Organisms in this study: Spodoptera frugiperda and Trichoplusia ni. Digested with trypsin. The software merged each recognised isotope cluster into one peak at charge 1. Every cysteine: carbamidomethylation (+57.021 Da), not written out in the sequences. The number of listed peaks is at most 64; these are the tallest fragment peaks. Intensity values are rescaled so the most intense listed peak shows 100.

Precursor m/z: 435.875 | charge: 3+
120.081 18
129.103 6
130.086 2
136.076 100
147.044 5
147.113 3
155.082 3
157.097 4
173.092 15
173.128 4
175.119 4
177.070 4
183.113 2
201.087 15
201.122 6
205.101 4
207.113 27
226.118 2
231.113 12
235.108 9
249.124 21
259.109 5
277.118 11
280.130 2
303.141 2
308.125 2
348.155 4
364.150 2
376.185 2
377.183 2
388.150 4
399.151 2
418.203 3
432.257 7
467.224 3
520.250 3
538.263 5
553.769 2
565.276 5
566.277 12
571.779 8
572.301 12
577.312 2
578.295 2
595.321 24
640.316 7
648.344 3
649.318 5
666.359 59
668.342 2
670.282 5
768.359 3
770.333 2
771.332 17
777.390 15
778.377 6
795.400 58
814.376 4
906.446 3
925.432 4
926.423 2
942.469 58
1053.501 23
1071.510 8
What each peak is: 147.113: y(1), 432.257: y(3), 595.321: y(4), 666.359: y(5), 795.400: y(6), 942.469: y(7), 1071.510: y(8), 571.779: y(9)^2, 235.108: b(2), 364.150: b(3), 129.103: y(1)-18, 130.086: y(1)-17, 577.312: y(4)-18, 578.295: y(4)-17, 648.344: y(5)-18, 777.390: y(6)-18, 778.377: y(6)-17, 1053.501: y(8)-18, 207.113: a(2), 173.092: internal AE-28, 201.087: internal AE, 249.124: internal EF-28, 259.109: internal EF-18, 277.118: internal EF, 348.155: internal AEF, 520.250: internal EAYR, 120.081: immonium F, 136.076: immonium Y
Candidates, best first:
* YAEFEAYREK (99%)
Theoretical neutral mass: 1304.6037 Da
Explained intensity: 76%
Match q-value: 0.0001
Observed mass: 1304.603 Da